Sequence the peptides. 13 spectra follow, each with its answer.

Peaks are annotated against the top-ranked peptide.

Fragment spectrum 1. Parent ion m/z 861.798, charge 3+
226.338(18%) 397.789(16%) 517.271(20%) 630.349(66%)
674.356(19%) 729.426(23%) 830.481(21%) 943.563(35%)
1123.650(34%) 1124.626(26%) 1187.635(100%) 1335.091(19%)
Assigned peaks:
m/z 517.271: y5
m/z 630.349: y6
m/z 674.356: b7
m/z 729.426: y7
m/z 830.481: y8
m/z 943.563: y9
m/z 1123.650: y11-64
m/z 1187.635: y11
Potential peptides:
- IADAGVFPTIPSINPM[Oxidation]LTVLGVGER (confidence 90%)
PTMs: oxidation on M16
Molecular formula: C116H191N29O35S
Taxon: Verticillium dahliae
Precursor neutral mass: 2582.372 Da
Residues whose order the peaks leave open: I1-F7, P8-N14, P15-M16, G21-R25

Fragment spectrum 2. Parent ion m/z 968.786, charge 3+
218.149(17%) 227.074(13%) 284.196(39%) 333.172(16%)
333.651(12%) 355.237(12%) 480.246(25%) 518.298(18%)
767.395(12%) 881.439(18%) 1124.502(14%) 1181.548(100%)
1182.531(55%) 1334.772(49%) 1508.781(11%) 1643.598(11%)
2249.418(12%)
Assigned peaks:
m/z 218.149: y2
m/z 284.196: b3
m/z 333.172: y3
m/z 355.237: b4
m/z 480.246: y4
m/z 518.298: b5
m/z 767.395: y7
m/z 881.439: y8
m/z 1181.548: y11
Potential peptides:
- GILAYTEDDVVSTDMIGNENSSIFDAK (confidence 90%)
PTMs: none
Molecular formula: C124H194N30O48S
Taxon: Verticillium dahliae
Precursor neutral mass: 2903.336 Da
Residues whose order the peaks leave open: G1-L3, T6-I16, G17-E19, S21-I23, A26-K27

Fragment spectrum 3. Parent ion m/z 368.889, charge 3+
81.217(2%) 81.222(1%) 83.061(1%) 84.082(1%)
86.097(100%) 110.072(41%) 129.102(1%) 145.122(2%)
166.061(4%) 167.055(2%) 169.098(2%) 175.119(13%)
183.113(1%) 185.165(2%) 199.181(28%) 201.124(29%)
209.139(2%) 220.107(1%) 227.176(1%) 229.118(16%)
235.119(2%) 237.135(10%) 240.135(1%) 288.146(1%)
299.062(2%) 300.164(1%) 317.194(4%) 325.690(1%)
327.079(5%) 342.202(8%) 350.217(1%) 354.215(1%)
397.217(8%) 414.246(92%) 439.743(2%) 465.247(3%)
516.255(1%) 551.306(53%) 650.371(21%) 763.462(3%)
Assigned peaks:
m/z 86.097: Imm-L/I
m/z 110.072: Imm-H
m/z 169.098: internal-PA
m/z 175.119: y1
m/z 199.181: a2
m/z 201.124: internal-LD-28
m/z 209.139: internal-VH-28
m/z 227.176: b2
m/z 229.118: internal-LD
m/z 235.119: internal-HP
m/z 237.135: internal-VH
m/z 240.135: internal-PAA
m/z 300.164: y3-17
m/z 317.194: y3
m/z 325.690: y6^2
m/z 342.202: b3
m/z 350.217: internal-IVH
m/z 397.217: y4-17
m/z 414.246: y4
m/z 439.743: y8^2
m/z 465.247: internal-DIVH
m/z 551.306: y5
m/z 650.371: y6
m/z 763.462: y7
Potential peptides:
- LLDIVHPAAR (confidence 99%)
PTMs: none
Molecular formula: C50H85N15O13
Taxon: Verticillium dahliae
Precursor neutral mass: 1103.645 Da
Residues whose order the peaks leave open: none

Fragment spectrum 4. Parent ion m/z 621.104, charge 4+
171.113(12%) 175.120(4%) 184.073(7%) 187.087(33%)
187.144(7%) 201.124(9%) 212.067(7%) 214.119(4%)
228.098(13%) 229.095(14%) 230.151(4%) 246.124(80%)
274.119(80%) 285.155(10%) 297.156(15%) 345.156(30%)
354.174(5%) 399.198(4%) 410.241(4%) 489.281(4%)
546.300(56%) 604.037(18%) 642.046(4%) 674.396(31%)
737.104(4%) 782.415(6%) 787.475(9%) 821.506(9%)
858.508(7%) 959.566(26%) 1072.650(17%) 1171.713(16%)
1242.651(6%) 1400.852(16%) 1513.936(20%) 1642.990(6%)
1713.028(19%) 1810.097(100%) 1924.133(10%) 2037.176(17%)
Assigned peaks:
m/z 171.113: internal-AV
m/z 175.120: y1
m/z 214.119: internal-VN
m/z 229.095: internal-NN
m/z 230.151: internal-TK
m/z 246.124: a2
m/z 274.119: b2
m/z 285.155: internal-AVN
m/z 297.156: internal-PAQ
m/z 345.156: b3
m/z 399.198: internal-AVNN
m/z 410.241: internal-PAQL
m/z 489.281: y4
m/z 546.300: y5
m/z 604.037: y17^3
m/z 642.046: y18^3
m/z 674.396: y6
m/z 787.475: y7
m/z 821.506: y15^2
m/z 858.508: y8
m/z 959.566: y9
m/z 1072.650: y10
m/z 1171.713: y11
m/z 1400.852: y13
m/z 1513.936: y14
m/z 1713.028: y16
m/z 1810.097: y17
m/z 1924.133: y18
Potential peptides:
- SWAVNNPAQLTKVLTALKGVQSR (confidence 99%)
PTMs: none
Molecular formula: C110H185N33O32
Taxon: Verticillium dahliae
Precursor neutral mass: 2480.387 Da
Residues whose order the peaks leave open: S1-W2, V4-N5, T11-K12, V20-S22

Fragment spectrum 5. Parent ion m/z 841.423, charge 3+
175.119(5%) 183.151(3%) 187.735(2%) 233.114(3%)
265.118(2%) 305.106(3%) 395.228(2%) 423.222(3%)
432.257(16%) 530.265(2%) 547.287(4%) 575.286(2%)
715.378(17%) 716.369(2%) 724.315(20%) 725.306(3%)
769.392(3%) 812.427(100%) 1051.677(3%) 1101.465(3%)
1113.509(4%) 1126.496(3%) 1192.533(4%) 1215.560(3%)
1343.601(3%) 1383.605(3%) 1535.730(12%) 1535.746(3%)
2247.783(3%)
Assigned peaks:
m/z 175.119: y1
m/z 265.118: internal-YT
m/z 395.228: internal-PLPS
m/z 423.222: internal-PPVE
m/z 432.257: y4
m/z 530.265: y5-17
m/z 547.287: y5
m/z 575.286: b6-18
m/z 715.378: y7
m/z 812.427: y8
m/z 1113.509: y11
m/z 1535.730: y15
Potential peptides:
- GSLYTAPLPSPPVEGEDPPADGSLR (confidence 90%)
PTMs: none
Molecular formula: C111H172N28O39
Taxon: Verticillium dahliae
Precursor neutral mass: 2521.247 Da
Residues whose order the peaks leave open: G1-S10, P11-E14, G15-D17, P19-A20, G22-L24

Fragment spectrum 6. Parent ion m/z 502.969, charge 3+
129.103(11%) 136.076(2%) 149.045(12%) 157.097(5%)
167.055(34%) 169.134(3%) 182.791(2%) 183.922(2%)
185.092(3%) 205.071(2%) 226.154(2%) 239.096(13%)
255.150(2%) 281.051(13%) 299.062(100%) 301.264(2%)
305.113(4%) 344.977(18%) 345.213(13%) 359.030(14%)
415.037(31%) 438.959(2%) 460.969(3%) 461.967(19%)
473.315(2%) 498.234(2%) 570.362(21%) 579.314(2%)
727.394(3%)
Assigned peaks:
m/z 129.103: y1-18
m/z 157.097: a2
m/z 185.092: b2
m/z 345.213: y3
m/z 570.362: y5
m/z 727.394: b7
Potential peptides:
- SPVVKDTPLPKPTK (confidence 90%)
PTMs: none
Molecular formula: C69H119N17O20
Precursor neutral mass: 1505.885 Da
Residues whose order the peaks leave open: S1-P2, V3-T7, P8-L9, P10-K11, P12-K14

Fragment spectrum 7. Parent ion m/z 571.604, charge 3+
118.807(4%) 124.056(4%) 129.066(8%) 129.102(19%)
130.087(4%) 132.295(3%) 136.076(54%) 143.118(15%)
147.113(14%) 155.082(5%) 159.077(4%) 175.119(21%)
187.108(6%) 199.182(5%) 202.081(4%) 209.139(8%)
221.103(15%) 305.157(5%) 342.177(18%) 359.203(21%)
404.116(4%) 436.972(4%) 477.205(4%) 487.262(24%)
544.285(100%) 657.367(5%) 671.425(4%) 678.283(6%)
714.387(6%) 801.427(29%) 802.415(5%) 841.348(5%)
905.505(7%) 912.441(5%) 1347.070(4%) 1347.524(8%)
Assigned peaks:
m/z 129.066: b2
m/z 136.076: Imm-Y
m/z 159.077: internal-AS
m/z 175.119: y1
m/z 202.081: internal-SN
m/z 342.177: y3-17
m/z 359.203: y3
m/z 477.205: b6
m/z 487.262: y5
m/z 544.285: y6
m/z 657.367: y7
m/z 678.283: b8
m/z 714.387: y8
m/z 801.427: y9
m/z 841.348: b9
Potential peptides:
- AGAYGGSNYASGLGGAPSR (confidence 99%)
PTMs: none
Molecular formula: C72H109N23O26
Taxon: Verticillium dahliae
Precursor neutral mass: 1711.790 Da
Residues whose order the peaks leave open: A1-G2, A3-G6, S7-N8, G15-A16, P17-S18

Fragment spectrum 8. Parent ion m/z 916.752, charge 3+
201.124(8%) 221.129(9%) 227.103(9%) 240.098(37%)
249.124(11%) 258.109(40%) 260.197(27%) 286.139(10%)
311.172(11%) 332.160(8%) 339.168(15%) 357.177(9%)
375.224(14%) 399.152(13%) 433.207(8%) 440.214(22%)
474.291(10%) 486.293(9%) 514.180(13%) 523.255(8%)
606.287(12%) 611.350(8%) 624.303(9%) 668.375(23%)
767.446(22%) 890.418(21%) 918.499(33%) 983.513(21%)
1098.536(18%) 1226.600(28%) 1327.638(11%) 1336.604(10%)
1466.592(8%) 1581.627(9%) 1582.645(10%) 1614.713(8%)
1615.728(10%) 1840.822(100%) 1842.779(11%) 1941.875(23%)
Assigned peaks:
m/z 201.124: internal-VT
m/z 221.129: internal-TF-28
m/z 227.103: internal-PE
m/z 240.098: b2-18
m/z 249.124: internal-TF
m/z 258.109: b2
m/z 260.197: y2
m/z 339.168: b3-18
m/z 357.177: b3
m/z 375.224: y3
m/z 399.152: internal-PEGD
m/z 440.214: b4-18
m/z 474.291: y4
m/z 514.180: internal-PEGDD
m/z 611.350: y5
m/z 668.375: y6
m/z 767.446: y7
m/z 890.418: b8-18
m/z 983.513: y9
m/z 1098.536: y10
m/z 1226.600: y12
m/z 1327.638: y13
m/z 1614.713: y16
m/z 1615.728: y16 isotope
m/z 1840.822: y18
m/z 1941.875: y19
Potential peptides:
- EQVTTTFTPEGDDTGADTDVGHVDIK (confidence 99%)
PTMs: none
Molecular formula: C115H178N30O48
Taxon: Verticillium dahliae
Precursor neutral mass: 2747.234 Da
Residues whose order the peaks leave open: E1-Q2, T4-F7, P9-E10, G11-D13, G15-A16, T18-D19, I25-K26

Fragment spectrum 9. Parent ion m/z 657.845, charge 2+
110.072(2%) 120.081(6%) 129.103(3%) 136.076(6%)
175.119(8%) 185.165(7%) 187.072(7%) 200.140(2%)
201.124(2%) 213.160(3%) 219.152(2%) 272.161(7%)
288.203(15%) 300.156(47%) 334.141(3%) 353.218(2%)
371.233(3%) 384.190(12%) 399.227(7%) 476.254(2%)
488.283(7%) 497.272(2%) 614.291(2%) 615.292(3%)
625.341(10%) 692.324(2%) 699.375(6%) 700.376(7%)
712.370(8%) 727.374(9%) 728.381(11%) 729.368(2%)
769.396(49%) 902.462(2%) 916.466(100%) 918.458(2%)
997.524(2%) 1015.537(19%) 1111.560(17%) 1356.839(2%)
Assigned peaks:
m/z 110.072: Imm-H
m/z 120.081: Imm-F
m/z 175.119: y1
m/z 185.165: internal-LV-28
m/z 187.072: b2
m/z 213.160: internal-LV
m/z 272.161: a3
m/z 288.203: y2
m/z 300.156: b3
m/z 399.227: b4
m/z 488.283: y4
m/z 625.341: y5
m/z 712.370: y6
m/z 769.396: y7
m/z 916.466: y8
m/z 997.524: y9-18
m/z 1015.537: y9
Potential peptides:
- ADLVFGSHAELR (confidence 99%)
PTMs: none
Molecular formula: C58H91N17O18
Taxon: Verticillium dahliae
Precursor neutral mass: 1313.675 Da
Residues whose order the peaks leave open: A1-D2, A9-E10

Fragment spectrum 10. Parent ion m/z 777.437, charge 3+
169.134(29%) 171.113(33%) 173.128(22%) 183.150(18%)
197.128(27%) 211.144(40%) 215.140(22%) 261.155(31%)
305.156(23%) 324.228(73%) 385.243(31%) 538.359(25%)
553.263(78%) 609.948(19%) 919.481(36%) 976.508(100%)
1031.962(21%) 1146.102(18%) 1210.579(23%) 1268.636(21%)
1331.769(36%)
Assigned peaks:
m/z 169.134: internal-PV-28
m/z 171.113: b2
m/z 183.150: internal-PI-28
m/z 197.128: internal-PV
m/z 211.144: internal-PI
m/z 215.140: internal-LT
m/z 261.155: y2
m/z 324.228: internal-PIL
m/z 385.243: b4
m/z 553.263: y4
m/z 919.481: y8
m/z 976.508: y9
Potential peptides:
- AVLTPILILEGSFGGPVIYENK (confidence 90%)
PTMs: none
Molecular formula: C110H176N24O31
Precursor neutral mass: 2329.289 Da
Residues whose order the peaks leave open: A1-V2, L3-T4, P5-F13, G15-I18, Y19-E20, N21-K22

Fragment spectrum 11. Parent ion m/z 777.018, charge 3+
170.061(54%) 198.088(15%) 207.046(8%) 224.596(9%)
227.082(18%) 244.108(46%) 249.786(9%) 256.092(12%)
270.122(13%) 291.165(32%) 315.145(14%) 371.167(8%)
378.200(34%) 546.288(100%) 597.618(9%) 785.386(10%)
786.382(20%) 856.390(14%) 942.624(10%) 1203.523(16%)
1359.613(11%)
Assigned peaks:
m/z 244.108: b2
m/z 291.165: y3
m/z 315.145: b3
m/z 378.200: y4
m/z 546.288: y6
m/z 856.390: y8
Potential peptides:
- WGATQEVVRDESDYM[Oxidation]PASSGK (confidence 90%)
PTMs: oxidation on M15
Molecular formula: C98H149N27O37S
Taxon: Verticillium dahliae
Precursor neutral mass: 2328.032 Da
Residues whose order the peaks leave open: W1-G2, T4-D13, Y14-M15, P16-A17, S19-K21

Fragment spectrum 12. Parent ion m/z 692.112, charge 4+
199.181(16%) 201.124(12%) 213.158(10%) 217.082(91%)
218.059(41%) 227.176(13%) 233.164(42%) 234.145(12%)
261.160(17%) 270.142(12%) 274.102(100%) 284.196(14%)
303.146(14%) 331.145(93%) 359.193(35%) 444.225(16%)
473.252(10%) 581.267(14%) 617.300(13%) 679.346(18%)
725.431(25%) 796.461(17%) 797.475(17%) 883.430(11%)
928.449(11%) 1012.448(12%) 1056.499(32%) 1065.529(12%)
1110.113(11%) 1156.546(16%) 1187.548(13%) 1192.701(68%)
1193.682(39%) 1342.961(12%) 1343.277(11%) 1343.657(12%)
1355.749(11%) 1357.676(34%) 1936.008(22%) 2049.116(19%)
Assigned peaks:
m/z 217.082: b2
m/z 234.145: y2
m/z 274.102: b3
m/z 284.196: internal-GII
m/z 331.145: internal-GIC[Carbamidomethyl]
m/z 444.225: internal-IC[Carbamidomethyl]GI
m/z 725.431: y6
m/z 796.461: y7
m/z 1110.113: y20^2
m/z 1192.701: y11
m/z 1355.749: y12
m/z 1936.008: y17
m/z 2049.116: y18
Potential peptides:
- SEGIC[Carbamidomethyl]GIIISDHQYPSLVAHQLLSK (confidence 90%)
PTMs: carbamidomethylation on C5
Molecular formula: C122H197N33O38S
Precursor neutral mass: 2764.419 Da
Residues whose order the peaks leave open: S1-E2, I4-C5, G6-I7, I9-Q13, P15-V18, H20-L23, S24-K25

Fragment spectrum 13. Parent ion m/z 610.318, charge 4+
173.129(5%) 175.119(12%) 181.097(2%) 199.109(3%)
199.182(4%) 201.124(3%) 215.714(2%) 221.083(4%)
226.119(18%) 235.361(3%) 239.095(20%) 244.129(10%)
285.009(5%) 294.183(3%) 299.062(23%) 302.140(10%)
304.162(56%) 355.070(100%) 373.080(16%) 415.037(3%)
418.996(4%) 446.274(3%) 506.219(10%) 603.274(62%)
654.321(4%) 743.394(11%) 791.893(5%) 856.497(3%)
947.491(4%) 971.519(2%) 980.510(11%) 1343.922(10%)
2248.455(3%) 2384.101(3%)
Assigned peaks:
m/z 173.129: a2
m/z 175.119: y1
m/z 181.097: internal-PT-18
m/z 199.109: internal-PT
m/z 201.124: b2
m/z 244.129: internal-DK
m/z 302.140: y5^2
m/z 304.162: y2
m/z 506.219: y4
m/z 603.274: y5
m/z 743.394: b7
m/z 791.893: y14^2
m/z 947.491: y17^2
Potential peptides:
- LSTDKPTIPERPKPSSTPSDER (confidence 90%)
PTMs: none
Molecular formula: C103H172N30O38
Precursor neutral mass: 2437.243 Da
Residues whose order the peaks leave open: L1-S2, T3-K5, P6-T7, P9-T17, S19-D20

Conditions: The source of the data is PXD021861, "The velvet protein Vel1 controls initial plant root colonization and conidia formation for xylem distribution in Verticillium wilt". Sample species: Verticillium dahliae JR2. The study characterises the four velvet proteins of the plant-pathogenic fungus Verticillium dahliae (Vel1, Vel2, Vel3, Vos1) in development, secondary metabolism and tomato infection. For the proteomics part, GFP-tagged velvet proteins were affinity-purified from vegetative mycelium with GFP-Trap beads and compared with free GFP and wild-type controls to find interaction partners. The proteins were cleaved with trypsin. Instrument used: Q Exactive HF. The software merged each recognised isotope cluster into one peak at charge 1.